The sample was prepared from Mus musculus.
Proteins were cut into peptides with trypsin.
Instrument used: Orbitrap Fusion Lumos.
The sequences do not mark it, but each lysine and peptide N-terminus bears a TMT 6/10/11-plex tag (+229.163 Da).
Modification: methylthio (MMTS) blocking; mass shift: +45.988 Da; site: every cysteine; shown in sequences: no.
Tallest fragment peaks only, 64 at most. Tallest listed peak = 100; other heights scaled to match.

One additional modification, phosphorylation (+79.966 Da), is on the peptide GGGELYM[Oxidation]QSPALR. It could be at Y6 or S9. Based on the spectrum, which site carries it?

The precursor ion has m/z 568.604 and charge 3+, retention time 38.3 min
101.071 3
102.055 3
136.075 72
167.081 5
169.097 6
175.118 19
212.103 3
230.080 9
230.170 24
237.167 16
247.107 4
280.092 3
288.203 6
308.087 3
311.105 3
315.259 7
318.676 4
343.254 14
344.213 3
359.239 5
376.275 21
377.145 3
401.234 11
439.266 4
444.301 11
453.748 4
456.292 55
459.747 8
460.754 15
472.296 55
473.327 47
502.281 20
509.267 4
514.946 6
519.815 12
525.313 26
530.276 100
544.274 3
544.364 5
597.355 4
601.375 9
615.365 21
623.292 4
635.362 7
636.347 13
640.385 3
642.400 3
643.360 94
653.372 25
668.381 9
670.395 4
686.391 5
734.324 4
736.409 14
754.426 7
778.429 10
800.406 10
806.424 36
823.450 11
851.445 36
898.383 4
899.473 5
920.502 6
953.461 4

With the modification at S9, the peptide reads GGGELYM[Oxidation]QS[Phospho]PALR. With the modification on S9 there is a fit to b6 at 806.424, y7 at 898.383 and b7 at 953.461; with it on Y6 there is not.

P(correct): 99%
Assignments: 175.12 = y1, 288.20 = y2, 359.24 = y3, 456.29 = y4, 623.29 = y5, 898.38 = y7, 344.21 = b2, 401.23 = b3, 530.28 = b4, 643.36 = b5, 806.42 = b6, 953.46 = b7, 439.27 = y4-NH3, 525.31 = y5-H3PO4, 653.37 = y6-H3PO4, 734.32 = y6-NH3, 800.41 = y7-H3PO4, 502.28 = a4, 615.37 = a5, 778.43 = a6, 169.10 = internal PA, 311.11 = internal YM[Oxidation], 101.07 = imm. Q, 102.06 = imm. E, 136.08 = imm. Y, 230.17 = cleaved tag